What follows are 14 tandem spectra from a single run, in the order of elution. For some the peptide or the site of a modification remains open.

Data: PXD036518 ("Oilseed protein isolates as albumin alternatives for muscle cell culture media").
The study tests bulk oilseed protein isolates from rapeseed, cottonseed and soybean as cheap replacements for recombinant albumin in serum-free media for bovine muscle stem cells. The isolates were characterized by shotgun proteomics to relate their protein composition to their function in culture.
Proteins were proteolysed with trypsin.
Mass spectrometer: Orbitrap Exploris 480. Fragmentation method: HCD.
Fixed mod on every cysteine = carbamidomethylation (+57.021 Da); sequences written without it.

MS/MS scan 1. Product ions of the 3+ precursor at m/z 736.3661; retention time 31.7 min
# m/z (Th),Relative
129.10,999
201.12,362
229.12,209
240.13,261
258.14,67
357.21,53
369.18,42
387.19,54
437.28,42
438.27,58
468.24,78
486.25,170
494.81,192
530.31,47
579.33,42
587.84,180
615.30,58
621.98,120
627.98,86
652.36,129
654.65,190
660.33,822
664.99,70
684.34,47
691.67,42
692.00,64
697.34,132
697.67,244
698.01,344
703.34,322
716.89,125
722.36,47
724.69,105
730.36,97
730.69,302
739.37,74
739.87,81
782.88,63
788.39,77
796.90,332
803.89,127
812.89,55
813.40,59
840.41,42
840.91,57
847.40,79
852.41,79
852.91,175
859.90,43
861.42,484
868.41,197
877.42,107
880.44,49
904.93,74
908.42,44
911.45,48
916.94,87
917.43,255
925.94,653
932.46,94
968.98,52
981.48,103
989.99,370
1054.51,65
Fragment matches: 660.33 -> y16+++, 925.94 -> y15++, 861.42 -> y14++, 989.99 -> y16++, 201.12 -> a2, 796.90 -> y13++, 703.34 -> y17+++, 730.69 -> precursor-NH3+++, 240.13 -> int. EK-H2O, 917.43 -> y15-NH3++, 229.12 -> b2, 494.81 -> y8++, 587.84 -> y10++, 852.91 -> y14-NH3++, 486.25 -> b4, 652.36 -> y11++, 716.89 -> y12++, 981.48 -> y16-NH3++, 730.36 -> precursor-H2O+++, 916.94 -> y15-H2O++, 852.41 -> y14-H2O++, 468.24 -> b4-H2O, 788.39 -> y13-NH3++, 258.14 -> int. EK, 1054.51 -> y17++, 615.30 -> b5, 438.27 -> y7++, 387.19 -> int. EKE, 357.21 -> b3, 579.33 -> y10-NH3++, 369.18 -> int. EKE-H2O
Best candidate: VEKEECEEGEIPRPRPRP
Probability: 0.99
Precursor mass error: -1.6 ppm | Explained intensity: 62% | Termini: one end was not made by the enzyme

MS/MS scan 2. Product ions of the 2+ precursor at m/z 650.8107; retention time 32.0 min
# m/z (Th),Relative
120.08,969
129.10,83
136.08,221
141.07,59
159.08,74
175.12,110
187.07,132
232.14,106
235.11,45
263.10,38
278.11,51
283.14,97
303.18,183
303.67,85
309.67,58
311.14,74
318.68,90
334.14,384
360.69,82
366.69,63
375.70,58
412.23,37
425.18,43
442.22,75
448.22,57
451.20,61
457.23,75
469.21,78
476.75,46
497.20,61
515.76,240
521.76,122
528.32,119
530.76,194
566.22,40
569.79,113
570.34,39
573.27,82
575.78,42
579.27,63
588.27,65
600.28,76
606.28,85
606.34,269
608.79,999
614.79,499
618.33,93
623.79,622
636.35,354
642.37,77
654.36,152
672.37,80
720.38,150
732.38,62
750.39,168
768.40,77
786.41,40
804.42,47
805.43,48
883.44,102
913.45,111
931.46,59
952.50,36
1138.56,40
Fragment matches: 120.08 -> imm(F), 334.14 -> b3, 136.08 -> imm(Y), 303.18 -> y3, 187.07 -> b2, 175.12 -> y1, 232.14 -> y2, 469.21 -> a4, 159.08 -> a2, 497.20 -> b4, 805.43 -> y6 isotope, 804.42 -> y6, 425.18 -> int. FYN
Best candidate: ADFYNPK[+162.0528]AGR
Probability: 0.75

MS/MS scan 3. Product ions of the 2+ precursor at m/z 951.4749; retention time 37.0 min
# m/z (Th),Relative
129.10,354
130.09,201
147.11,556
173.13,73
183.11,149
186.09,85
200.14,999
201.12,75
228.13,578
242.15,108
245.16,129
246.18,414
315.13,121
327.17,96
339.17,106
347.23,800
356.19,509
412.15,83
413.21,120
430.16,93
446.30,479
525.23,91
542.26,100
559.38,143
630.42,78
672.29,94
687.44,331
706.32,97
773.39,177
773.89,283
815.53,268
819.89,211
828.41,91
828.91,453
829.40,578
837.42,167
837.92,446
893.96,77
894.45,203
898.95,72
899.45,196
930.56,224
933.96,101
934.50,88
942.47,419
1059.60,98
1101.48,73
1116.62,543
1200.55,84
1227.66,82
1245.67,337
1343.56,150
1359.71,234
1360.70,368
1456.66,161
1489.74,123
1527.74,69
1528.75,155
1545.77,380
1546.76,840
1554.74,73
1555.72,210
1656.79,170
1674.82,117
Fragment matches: 200.14 -> a2, 1546.76 -> y15, 347.23 -> y3, 228.13 -> b2, 829.40 -> y16-NH3++, 147.11 -> y1, 1116.62 -> y11, 356.19 -> b3, 446.30 -> y4, 828.91 -> y16-H2O++, 837.92 -> y16++, 942.47 -> precursor-H2O++, 246.18 -> y2, 1360.70 -> y13, 129.10 -> y1-H2O, 1245.67 -> y12, 687.44 -> y7, 773.89 -> y15++, 815.53 -> y8, 930.56 -> y9, 819.89 -> b16-H2O++, 1555.72 -> b15, 894.45 -> y17++, 130.09 -> y1-NH3, 1456.66 -> b14, 1528.75 -> y15-H2O, 1343.56 -> b13, 183.11 -> int. VT-H2O, 559.38 -> y5, 1489.74 -> y14, 315.13 -> int. QGE, 413.21 -> b4, 1674.82 -> y16, 242.15 -> int. LQ, 339.17 -> b3-NH3, 542.26 -> b5, 1059.60 -> y10, 672.29 -> b13++, 430.16 -> int. QGEN[+0.9840], 525.23 -> b5-NH3, 186.09 -> int. QG, 1227.66 -> y12-H2O, 630.42 -> y6, 201.12 -> int. VT, 173.13 -> int. VT-CO
Best candidate: NLQGEN[+0.9840]EGEDKGAIVTVK
Probability: 0.99
Precursor mass error: -1.3 ppm | Explained intensity: 84%

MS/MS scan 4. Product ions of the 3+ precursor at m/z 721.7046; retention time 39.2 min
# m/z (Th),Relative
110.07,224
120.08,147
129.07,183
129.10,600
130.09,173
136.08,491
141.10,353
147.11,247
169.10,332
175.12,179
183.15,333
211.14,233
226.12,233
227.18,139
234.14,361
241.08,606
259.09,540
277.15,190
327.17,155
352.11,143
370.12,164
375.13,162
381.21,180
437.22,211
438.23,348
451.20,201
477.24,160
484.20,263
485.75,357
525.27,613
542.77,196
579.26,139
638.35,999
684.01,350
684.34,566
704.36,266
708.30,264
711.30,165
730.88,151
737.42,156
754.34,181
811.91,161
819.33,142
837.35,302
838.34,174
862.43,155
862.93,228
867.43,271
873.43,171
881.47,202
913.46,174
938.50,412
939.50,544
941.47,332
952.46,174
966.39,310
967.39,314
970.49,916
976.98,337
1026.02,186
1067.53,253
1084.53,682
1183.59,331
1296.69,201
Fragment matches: 970.49 -> y8, 1084.53 -> y9, 129.10 -> y1-H2O, 684.34 -> y18+++ isotope, 136.08 -> imm(Y), 485.75 -> y8++, 684.01 -> y18+++, 976.98 -> y17++, 183.15 -> a2, 941.47 -> y16++, 1183.59 -> y10, 867.43 -> b8, 704.36 -> b7, 147.11 -> y1, 226.12 -> int. PAG, 211.14 -> b2, 862.93 -> y14++ isotope, 110.07 -> imm(H), 437.22 -> y7++, 1296.69 -> y11, 542.77 -> y9++, 952.46 -> b17++, 130.09 -> y1-NH3, 873.43 -> y7, 711.30 -> int. PHD[-18.0106]HQN, 811.91 -> y13++, 327.17 -> int. PAGT, 862.43 -> y14++
Best candidate: IPAGTTYYLVNPHD[-18.0106]HQNLK
Probability: 0.80

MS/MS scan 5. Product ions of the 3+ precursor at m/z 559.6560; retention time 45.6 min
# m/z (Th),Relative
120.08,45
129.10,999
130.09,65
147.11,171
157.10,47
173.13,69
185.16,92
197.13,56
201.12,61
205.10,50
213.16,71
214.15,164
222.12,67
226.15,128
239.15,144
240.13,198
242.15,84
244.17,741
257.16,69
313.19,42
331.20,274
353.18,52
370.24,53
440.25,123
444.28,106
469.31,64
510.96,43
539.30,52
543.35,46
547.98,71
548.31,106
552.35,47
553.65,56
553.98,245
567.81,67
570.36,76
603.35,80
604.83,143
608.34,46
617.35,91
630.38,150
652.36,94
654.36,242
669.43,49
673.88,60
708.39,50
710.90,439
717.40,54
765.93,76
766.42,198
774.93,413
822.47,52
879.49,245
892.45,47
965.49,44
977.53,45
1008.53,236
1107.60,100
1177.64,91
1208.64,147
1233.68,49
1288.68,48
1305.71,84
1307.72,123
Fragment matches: none
Best candidate: no reliable match

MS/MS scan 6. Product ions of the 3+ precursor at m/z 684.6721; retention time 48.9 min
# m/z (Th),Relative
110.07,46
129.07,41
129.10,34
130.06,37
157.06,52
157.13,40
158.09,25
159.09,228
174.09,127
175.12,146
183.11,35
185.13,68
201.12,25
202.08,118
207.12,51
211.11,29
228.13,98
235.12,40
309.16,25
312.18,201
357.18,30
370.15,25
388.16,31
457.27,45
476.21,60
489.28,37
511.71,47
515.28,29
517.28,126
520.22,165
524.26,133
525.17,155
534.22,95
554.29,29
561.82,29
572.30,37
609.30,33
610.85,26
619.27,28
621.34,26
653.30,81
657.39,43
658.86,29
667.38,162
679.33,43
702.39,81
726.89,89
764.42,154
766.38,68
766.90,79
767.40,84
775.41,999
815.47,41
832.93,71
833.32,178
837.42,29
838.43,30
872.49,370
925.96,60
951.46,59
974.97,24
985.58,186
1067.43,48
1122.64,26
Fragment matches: 872.49 -> y8, 159.09 -> imm(W), 985.58 -> y9, 833.32 -> b7, 525.17 -> b4, 764.42 -> y14++, 175.12 -> y1, 174.09 -> a2, 202.08 -> b2, 228.13 -> int. IN, 534.22 -> b9++, 702.39 -> y6, 832.93 -> y15++, 925.96 -> y16++, 207.12 -> int. PH-CO, 1067.43 -> b9, 110.07 -> imm(H), 815.47 -> y7, 235.12 -> int. PH, 489.28 -> y4, 183.11 -> int. SI-H2O, 388.16 -> b3, 561.82 -> y10++, 658.86 -> y12-NH3++, 619.27 -> b11++, 1122.64 -> y10, 201.12 -> int. SI, 158.09 -> y1-NH3, 309.16 -> int. PPN, 370.15 -> b3-H2O
Best candidate: NSWDPPNPHIGINVNSIR, carrying a sodium ion in place of a proton (+21.982 Da) at an undetermined site
Probability: 0.90

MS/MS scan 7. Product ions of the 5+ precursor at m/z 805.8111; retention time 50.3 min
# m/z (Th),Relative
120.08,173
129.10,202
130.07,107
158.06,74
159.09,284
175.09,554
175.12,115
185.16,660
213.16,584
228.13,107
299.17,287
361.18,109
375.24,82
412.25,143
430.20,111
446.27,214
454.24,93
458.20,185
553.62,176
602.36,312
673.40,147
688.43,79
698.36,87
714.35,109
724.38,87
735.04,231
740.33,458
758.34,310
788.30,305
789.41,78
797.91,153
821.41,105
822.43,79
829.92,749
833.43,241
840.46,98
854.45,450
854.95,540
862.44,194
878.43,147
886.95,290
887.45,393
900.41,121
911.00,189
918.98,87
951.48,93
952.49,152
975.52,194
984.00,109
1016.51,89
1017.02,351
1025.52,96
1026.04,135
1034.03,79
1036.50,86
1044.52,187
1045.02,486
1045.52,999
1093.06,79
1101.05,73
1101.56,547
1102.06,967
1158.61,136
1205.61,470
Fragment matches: 829.92 -> y15++, 1205.61 -> y11, 887.45 -> y16++ isotope, 602.36 -> y6, 886.95 -> y16++, 299.17 -> b3, 159.09 -> imm(W), 833.43 -> y8, 446.27 -> y4, 862.44 -> b16++, 553.62 -> y15+++, 120.08 -> imm(F), 878.43 -> y16-NH3++, 673.40 -> y7, 412.25 -> b4, 175.12 -> y1, 228.13 -> b2, 821.41 -> y15-NH3++, 1025.52 -> b19-NH3++, 454.24 -> int. PNNK, 724.38 -> y13++, 918.98 -> b17++, 698.36 -> int. PNNKPF, 375.24 -> y3, 1034.03 -> b19++
Best candidate: LNALKPDNRIES[-18.0106]EGGFIETWNPNNKPFQCAGVALSR
Probability: 0.10
Alternative assignments: LNALKPD[-18.0106]NRIESEGGFIETWNPNNKPFQCAGVALSR, probability 0.05; LNALKPDNRIE[-18.0106]SEGGFIETWNPNNKPFQCAGVALSR, probability 0.05; LNALKPDNRIESE[-18.0106]GGFIETWNPNNKPFQCAGVALSR, probability 0.05

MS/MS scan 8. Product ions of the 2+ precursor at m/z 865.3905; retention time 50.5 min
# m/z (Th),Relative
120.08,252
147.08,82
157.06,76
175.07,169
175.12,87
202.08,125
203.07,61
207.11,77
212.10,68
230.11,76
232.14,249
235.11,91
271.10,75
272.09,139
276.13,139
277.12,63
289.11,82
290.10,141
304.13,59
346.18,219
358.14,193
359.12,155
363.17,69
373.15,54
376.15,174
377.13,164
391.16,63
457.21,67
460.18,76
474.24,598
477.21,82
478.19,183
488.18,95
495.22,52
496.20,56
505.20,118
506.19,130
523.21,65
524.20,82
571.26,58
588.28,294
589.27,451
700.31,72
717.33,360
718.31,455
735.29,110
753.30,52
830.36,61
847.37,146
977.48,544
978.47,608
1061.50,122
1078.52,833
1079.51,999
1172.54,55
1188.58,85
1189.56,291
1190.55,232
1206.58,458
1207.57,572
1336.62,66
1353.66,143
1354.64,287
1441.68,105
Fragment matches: 1078.52 -> y9, 474.24 -> y4, 1207.57 -> y10, 977.48 -> y8, 717.33 -> y6, 588.28 -> y5, 1189.56 -> y10-H2O, 1354.64 -> y11, 120.08 -> imm(F), 232.14 -> y2, 1190.55 -> y10-NH3, 346.18 -> y3, 358.14 -> b4-H2O, 478.19 -> int. NSFQ[+0.9840], 376.15 -> b4, 175.07 -> b2, 359.12 -> b4-NH3, 847.37 -> y7-NH3, 272.09 -> b3-NH3, 506.19 -> b5-NH3, 202.08 -> int. SN, 1061.50 -> y9-NH3, 505.20 -> b5-H2O, 735.29 -> b7-H2O, 1441.68 -> y12, 235.11 -> int. SF, 175.12 -> y1, 147.08 -> a2, 289.11 -> b3, 207.11 -> int. SF-CO, 157.06 -> b2-H2O, 271.10 -> b3-H2O, 457.21 -> y4-NH3, 1336.62 -> y11-H2O, 523.21 -> b5, 277.12 -> int. FQ[+0.9840], 391.16 -> int. FEN, 571.26 -> y5-NH3, 373.15 -> int. FEN-H2O, 753.30 -> b7, 495.22 -> a5
Best candidate: SSNSFQ[+0.9840]TLFENQNGR
Probability: 0.45
Alternative assignments: SSN[+0.9840]SFQTLFENQNGR, probability 0.15; SSNSFQTLFEN[+0.9840]QNGR, probability 0.10

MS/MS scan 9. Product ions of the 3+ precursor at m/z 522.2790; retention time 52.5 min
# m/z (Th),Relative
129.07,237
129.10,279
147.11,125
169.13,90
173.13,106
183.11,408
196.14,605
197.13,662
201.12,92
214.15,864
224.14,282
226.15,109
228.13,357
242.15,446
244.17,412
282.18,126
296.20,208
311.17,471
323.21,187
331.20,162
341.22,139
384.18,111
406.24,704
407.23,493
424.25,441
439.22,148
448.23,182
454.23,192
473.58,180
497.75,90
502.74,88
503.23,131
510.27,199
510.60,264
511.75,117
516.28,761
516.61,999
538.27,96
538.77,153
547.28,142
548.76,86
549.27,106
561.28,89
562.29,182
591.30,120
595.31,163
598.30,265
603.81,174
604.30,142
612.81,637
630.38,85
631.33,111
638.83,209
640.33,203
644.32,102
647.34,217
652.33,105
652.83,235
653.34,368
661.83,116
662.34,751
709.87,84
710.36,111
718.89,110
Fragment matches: 516.61 -> precursor-NH3+++, 214.15 -> a2, 516.28 -> precursor-H2O+++, 662.34 -> y13++, 612.81 -> y12++, 242.15 -> b2, 424.25 -> b4-H2O, 244.17 -> y2, 183.11 -> int. VT-H2O, 653.34 -> y13-H2O++, 228.13 -> int. GGL, 224.14 -> b2-H2O, 129.10 -> y1-H2O, 323.21 -> b3-H2O, 562.29 -> y11++, 603.81 -> y12-H2O++, 331.20 -> y3, 341.22 -> b3, 147.11 -> y1, 718.89 -> y14++, 226.15 -> y2-H2O, 173.13 -> int. VT-CO, 201.12 -> int. VT, 630.38 -> y6
Best candidate: QIVTVEGGLSVISPK + a calcium ion in place of two protons (+37.947 Da) (site open)
Probability: 0.90

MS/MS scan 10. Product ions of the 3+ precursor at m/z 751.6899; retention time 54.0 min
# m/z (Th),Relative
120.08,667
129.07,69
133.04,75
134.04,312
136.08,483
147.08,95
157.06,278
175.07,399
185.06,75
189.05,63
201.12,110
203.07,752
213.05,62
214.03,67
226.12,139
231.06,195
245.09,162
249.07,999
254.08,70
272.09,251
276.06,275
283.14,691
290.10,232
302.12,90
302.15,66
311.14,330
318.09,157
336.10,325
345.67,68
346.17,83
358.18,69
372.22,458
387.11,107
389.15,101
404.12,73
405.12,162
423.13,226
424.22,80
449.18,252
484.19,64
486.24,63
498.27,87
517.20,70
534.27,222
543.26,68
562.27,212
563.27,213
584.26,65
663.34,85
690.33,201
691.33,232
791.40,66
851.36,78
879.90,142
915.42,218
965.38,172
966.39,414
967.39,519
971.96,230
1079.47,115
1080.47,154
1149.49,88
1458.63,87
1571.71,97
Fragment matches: 283.14 -> a2, 120.08 -> imm(F), 136.08 -> imm(Y), 372.22 -> y3, 311.14 -> b2, 971.96 -> y16++, 534.27 -> b5-H2O, 915.42 -> y15++, 879.90 -> y14++, 663.34 -> y5, 424.22 -> b3, 791.40 -> y6
Best candidate: FYLAGNQEQEFLQYQPQK + a sodium ion in place of a proton (+21.982 Da) (site open)
Probability: 0.40

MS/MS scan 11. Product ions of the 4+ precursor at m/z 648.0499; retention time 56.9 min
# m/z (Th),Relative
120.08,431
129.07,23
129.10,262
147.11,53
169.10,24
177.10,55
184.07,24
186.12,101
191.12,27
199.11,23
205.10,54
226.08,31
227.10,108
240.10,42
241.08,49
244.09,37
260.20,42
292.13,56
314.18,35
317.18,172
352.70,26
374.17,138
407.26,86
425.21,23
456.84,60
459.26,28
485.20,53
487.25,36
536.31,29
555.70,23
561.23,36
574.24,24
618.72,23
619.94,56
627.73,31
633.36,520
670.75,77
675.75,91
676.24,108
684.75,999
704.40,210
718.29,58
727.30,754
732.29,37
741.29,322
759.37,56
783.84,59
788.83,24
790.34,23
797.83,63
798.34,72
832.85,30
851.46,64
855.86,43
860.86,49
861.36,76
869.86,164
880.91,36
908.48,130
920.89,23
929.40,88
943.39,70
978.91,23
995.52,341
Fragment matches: 684.75 -> b12++, 633.36 -> y5, 120.08 -> imm(F), 995.52 -> y9, 741.29 -> b13++, 129.10 -> y1-H2O, 704.40 -> y6, 317.18 -> y5++, 869.86 -> b16++, 374.17 -> int. PEF, 908.48 -> y8, 676.24 -> b12-NH3++, 227.10 -> int. PE, 186.12 -> b2, 675.75 -> b12-H2O++, 407.26 -> y3, 861.36 -> b16-H2O++ isotope, 798.34 -> b14++ isotope, 851.46 -> y7, 797.83 -> b14++, 292.13 -> int. SGF, 177.10 -> int. GF-CO, 205.10 -> int. GF, 147.11 -> y1, 860.86 -> b16-H2O++, 260.20 -> y2, 732.29 -> b13-H2O++, 244.09 -> int. EN, 487.25 -> int. PEFL, 880.91 -> y16++, 314.18 -> b3, 226.08 -> int. EN-H2O, 627.73 -> b11++, 536.31 -> y4, 352.70 -> y6++, 788.83 -> b14-H2O++, 169.10 -> b2-NH3, 555.70 -> b9++, 199.11 -> int. PE-CO, 425.21 -> b4-NH3, 618.72 -> b11-H2O++, 978.91 -> b18++
Best candidate: GKQQEEENEGSNILSGFAPEFLK plus a calcium ion in place of two protons (+37.947 Da), site not determined
Probability: 0.90

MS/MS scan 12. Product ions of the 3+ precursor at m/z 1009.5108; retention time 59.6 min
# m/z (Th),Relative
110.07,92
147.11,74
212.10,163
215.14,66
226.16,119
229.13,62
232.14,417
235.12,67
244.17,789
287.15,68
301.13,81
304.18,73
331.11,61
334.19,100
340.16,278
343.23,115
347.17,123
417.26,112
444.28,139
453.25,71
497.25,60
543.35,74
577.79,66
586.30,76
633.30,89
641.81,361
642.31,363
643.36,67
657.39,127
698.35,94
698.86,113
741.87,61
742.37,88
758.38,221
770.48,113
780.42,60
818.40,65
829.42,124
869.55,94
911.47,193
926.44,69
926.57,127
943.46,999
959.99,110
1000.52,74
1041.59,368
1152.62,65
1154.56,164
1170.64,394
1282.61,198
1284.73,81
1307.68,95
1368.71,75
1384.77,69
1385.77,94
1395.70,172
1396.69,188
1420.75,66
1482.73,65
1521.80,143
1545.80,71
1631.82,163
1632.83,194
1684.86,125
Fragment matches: 943.46 -> b8, 244.17 -> y2, 1170.64 -> y11, 1041.59 -> y10, 642.31 -> b11++ isotope, 641.81 -> b11++, 340.16 -> int. PNQ, 758.38 -> b6, 1282.61 -> b11, 1632.83 -> y15 isotope, 1396.69 -> b12 isotope, 1395.70 -> b12, 1154.56 -> b10, 212.10 -> int. NP, 1631.82 -> y15, 444.28 -> y4, 657.39 -> y6, 926.57 -> y9, 829.42 -> b7, 226.16 -> y2-H2O, 343.23 -> y3, 698.86 -> b12++ isotope, 770.48 -> y7, 417.26 -> b3, 698.35 -> b12++, 1385.77 -> y13 isotope, 869.55 -> y8, 633.30 -> b11-NH3++, 742.37 -> b13++ isotope, 543.35 -> y5, 147.11 -> y1, 304.18 -> b2, 453.25 -> int. PNQI, 1384.77 -> y13, 926.44 -> b8-NH3, 287.15 -> b2-NH3, 643.36 -> b5, 215.14 -> int. TL, 577.79 -> b10++, 1482.73 -> b13, 1152.62 -> y11-H2O, 741.87 -> b13++
Best candidate: FRLPEDANPNQISCTLEN[+0.9840]GVLNVTVPK
Probability: 0.99
Precursor mass error: -2.4 ppm | Explained intensity: 76%

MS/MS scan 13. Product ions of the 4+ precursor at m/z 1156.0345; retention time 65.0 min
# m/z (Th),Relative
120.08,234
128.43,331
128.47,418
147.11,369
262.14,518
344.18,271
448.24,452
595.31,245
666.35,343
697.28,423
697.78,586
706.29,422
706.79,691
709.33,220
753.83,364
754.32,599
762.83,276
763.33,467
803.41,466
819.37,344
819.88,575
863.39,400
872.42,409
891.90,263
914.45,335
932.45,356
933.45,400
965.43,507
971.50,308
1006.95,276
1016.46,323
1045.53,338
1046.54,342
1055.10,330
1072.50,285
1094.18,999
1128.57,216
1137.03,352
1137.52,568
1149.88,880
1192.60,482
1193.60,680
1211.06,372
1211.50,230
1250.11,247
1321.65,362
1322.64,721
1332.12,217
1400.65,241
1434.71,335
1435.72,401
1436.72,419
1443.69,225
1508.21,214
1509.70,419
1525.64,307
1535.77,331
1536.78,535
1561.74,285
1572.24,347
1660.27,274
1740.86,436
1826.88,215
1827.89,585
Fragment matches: 872.42 -> y7, 1561.74 -> b28-H2O++, 120.08 -> imm(F)
Best candidate: RPSYTN[+0.9840]GPQEIYIQQGNGIFGM[+15.9949]IFPGCPSTYQEPQESQQR at M+1
Probability: 0.45

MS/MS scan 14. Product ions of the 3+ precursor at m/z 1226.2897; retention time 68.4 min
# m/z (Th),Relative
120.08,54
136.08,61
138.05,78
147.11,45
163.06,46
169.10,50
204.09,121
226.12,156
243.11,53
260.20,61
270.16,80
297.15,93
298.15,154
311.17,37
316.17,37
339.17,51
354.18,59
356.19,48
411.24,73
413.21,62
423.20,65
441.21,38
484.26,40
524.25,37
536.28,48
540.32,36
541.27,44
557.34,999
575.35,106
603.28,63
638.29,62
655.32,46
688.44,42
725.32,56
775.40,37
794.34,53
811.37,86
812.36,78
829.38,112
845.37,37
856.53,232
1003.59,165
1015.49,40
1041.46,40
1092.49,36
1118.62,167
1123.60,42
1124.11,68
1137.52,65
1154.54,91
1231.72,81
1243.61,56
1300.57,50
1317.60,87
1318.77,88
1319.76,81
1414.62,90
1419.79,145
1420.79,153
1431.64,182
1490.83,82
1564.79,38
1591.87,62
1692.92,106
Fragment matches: 557.34 -> y4-H2O, 856.53 -> y7, 1431.64 -> b13, 1118.62 -> y9, 1003.59 -> y8, 226.12 -> int. PQ, 1420.79 -> y12 isotope, 1419.79 -> y12, 829.38 -> b8, 1692.92 -> y15, 575.35 -> y4, 297.15 -> int. PQA, 1154.54 -> b11, 1414.62 -> b13-NH3, 1317.60 -> b12, 811.37 -> b8-H2O, 1490.83 -> y13, 1231.72 -> y10, 812.36 -> b8-NH3, 1124.11 -> y21++ isotope, 1137.52 -> b11-NH3, 603.28 -> int. PDIYN, 1591.87 -> y14, 638.29 -> b6-NH3, 413.21 -> b4, 260.20 -> y2, 136.08 -> imm(Y), 354.18 -> int. PQAG, 725.32 -> b7-NH3, 120.08 -> imm(F), 243.11 -> b2, 339.17 -> b3-NH3, 169.10 -> int. PA, 1300.57 -> b12-NH3, 356.19 -> b3, 147.11 -> y1, 541.27 -> b5, 688.44 -> y5, 1123.60 -> y21++, 1041.46 -> b10, 484.26 -> int. PALW[+15.9949], 441.21 -> int. PQAGS, 316.17 -> int. LW[+15.9949], 524.25 -> b5-NH3
Best candidate: QNIGQNSSPDIYNPQAGSITTATSLDFPALW[+15.9949]LLK
Probability: 0.75